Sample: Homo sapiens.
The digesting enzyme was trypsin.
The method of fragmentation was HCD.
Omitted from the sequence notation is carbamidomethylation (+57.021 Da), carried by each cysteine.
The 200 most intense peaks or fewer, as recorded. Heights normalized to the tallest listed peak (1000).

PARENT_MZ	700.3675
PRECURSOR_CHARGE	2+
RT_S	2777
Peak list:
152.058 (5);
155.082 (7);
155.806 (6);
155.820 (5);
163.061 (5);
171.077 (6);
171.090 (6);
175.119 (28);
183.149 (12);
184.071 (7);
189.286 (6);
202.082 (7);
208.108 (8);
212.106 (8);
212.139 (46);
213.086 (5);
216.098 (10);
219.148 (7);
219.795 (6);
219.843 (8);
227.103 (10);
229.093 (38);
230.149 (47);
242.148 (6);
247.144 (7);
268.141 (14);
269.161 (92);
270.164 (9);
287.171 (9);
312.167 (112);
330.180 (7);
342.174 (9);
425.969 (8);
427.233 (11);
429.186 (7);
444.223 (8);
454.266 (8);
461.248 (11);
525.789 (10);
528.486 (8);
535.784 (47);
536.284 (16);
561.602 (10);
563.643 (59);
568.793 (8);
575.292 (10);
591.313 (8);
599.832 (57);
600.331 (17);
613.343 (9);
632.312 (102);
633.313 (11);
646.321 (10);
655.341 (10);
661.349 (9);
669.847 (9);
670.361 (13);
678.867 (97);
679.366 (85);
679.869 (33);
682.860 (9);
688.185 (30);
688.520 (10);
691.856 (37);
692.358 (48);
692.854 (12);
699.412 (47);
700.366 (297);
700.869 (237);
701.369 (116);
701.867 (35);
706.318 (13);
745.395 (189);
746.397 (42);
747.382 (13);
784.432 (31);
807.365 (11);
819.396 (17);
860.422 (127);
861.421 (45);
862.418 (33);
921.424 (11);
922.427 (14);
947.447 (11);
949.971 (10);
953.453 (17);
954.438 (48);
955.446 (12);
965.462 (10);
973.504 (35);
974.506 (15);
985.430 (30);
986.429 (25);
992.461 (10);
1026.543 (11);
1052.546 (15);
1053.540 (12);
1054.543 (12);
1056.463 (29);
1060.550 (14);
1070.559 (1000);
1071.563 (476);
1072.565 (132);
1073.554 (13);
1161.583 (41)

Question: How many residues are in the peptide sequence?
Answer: It has 13 residues.

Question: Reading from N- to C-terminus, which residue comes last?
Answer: Arginine (R)

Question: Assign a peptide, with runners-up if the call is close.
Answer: [+43.0058]-GTKPIDLGNGQTR 0.99

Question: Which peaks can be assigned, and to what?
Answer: 175.119 -> y1+ +R, 461.248 -> y4+ +GQT, 575.292 -> y5+ +N, 632.312 -> y6+ +G, 745.395 -> y7+ +L, 860.422 -> y8+ +D, 973.504 -> y9+ +I, 1070.559 -> y10+ +P, 535.784 -> y10++, 599.832 -> y11++ +K, 202.082 -> b2+ +[+43.0058]-GT, 330.180 -> b3+ +K, 427.233 -> b4+ +P, 655.341 -> b6+ +ID, 444.223 -> y4-NH3+, 1052.546 -> y10-H2O+, 591.313 -> y11-NH3++, 184.071 -> b2-H2O+, 312.167 -> b3-H2O+, 691.856 -> p-NH3++, 700.366 -> p++, 212.139 -> int(TK-H2O), 229.093 -> int(GNG), 230.149 -> int(TK), 342.174 -> int(LGNG), 454.266 -> int(KPID), 536.284 -> y10++ isotope, 600.331 -> y11++ isotope, 633.313 -> y6+ isotope, 692.358 -> p-NH3++ isotope, 692.854 -> p-NH3++ 2nd isotope, 700.869 -> p++ isotope, 701.369 -> p++ 2nd isotope, 701.867 -> p++ 3rd isotope, 746.397 -> y7+ isotope, 861.421 -> y8+ isotope, 862.418 -> y8+ 2nd isotope, 974.506 -> y9+ isotope, 1071.563 -> y10+ isotope, 1072.565 -> y10+ 2nd isotope

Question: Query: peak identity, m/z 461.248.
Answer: The m/z 461.248 peak is y4+, meaning the last 4 residues (GQTR), charge 1+.

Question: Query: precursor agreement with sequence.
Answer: Since the calculated m/z is 700.3680, the error works out to -0.8 ppm.